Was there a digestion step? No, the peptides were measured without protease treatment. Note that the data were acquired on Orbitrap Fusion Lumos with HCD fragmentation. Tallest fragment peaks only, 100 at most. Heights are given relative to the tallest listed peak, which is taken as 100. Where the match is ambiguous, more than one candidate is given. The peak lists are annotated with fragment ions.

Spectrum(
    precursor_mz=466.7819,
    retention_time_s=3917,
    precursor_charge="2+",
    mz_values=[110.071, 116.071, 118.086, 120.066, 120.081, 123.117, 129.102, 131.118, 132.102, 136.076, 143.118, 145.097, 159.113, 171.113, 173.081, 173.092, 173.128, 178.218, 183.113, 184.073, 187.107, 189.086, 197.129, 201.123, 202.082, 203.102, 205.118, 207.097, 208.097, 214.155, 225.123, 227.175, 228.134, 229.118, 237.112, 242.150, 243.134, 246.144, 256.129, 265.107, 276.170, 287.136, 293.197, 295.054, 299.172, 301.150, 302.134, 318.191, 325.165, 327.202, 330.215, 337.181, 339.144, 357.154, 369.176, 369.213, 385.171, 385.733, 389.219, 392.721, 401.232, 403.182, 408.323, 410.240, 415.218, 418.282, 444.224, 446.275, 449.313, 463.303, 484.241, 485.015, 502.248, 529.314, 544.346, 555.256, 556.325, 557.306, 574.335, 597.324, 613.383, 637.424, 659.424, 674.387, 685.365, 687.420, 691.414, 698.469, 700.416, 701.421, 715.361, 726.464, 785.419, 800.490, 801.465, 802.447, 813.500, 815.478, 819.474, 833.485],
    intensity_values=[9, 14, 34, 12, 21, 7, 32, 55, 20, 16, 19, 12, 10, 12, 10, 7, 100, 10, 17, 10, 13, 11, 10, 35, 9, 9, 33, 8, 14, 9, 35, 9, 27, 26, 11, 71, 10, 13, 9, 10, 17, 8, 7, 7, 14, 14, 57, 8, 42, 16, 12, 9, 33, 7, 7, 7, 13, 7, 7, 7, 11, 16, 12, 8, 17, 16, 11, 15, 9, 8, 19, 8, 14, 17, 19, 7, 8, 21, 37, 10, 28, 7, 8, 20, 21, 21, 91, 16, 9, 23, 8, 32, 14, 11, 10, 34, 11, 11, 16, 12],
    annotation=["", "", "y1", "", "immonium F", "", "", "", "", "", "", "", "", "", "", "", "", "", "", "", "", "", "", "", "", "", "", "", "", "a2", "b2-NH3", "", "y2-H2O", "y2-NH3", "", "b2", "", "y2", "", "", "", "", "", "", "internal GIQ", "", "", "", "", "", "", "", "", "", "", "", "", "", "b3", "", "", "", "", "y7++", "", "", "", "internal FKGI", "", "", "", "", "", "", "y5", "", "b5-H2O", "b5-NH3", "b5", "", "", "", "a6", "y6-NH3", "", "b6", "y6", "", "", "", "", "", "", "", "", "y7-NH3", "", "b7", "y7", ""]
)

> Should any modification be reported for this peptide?
No.

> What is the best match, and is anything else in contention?
* LQFKGIQV (prob. 99%)

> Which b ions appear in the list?
b2, b3, b5, b6 and b7.

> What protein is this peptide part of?
Bridge-like lipid transfer protein family member 1 (BLTP1, Q2LD37), residues 3159 to 3166.

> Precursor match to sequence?
The theoretical value, m/z 466.7818, yields a relative error of +0.2 ppm.